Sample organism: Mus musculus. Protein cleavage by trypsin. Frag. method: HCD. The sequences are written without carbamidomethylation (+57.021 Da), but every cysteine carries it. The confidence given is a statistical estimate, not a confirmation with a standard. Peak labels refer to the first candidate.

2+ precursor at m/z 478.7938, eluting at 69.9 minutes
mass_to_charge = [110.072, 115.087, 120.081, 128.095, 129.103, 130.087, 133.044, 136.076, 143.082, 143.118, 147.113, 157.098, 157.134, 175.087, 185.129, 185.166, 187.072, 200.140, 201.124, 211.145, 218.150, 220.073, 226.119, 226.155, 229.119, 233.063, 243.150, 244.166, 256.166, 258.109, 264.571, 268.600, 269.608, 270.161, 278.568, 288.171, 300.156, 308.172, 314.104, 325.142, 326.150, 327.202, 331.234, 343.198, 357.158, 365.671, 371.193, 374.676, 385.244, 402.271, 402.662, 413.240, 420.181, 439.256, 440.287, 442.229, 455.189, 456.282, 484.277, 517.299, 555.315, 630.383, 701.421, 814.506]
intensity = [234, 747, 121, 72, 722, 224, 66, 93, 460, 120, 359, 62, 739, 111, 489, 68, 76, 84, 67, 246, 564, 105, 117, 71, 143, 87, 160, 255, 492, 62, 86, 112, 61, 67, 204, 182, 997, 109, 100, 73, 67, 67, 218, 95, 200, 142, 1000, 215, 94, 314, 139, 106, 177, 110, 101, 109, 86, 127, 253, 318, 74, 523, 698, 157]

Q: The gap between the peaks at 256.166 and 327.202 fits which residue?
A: Here the gap is 71.036, a match for alanine (A) with its residue mass of 71.037.

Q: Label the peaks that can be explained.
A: 371.193 [AIDA internal]; 300.156 [AID internal]; 115.087 [a2]; 129.103 [y1-H2O]; 701.421 [y7]; 218.150 [y2]; 630.383 [y6]; 256.166 [b3]; 143.082 [b2]; 147.113 [y1]; 517.299 [y5]; 402.271 [y4]; 130.087 [y1-NH3]; 331.234 [y3]; 814.506 [y8]; 413.240 [LAID internal]; 440.287 [b5]; 385.244 [y4-NH3]; 200.140 [y2-H2O]; 555.315 [b6]; 201.124 [y2-NH3]; 327.202 [b4]

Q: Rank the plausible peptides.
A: AALAIDAIAK
Probability correct: 99%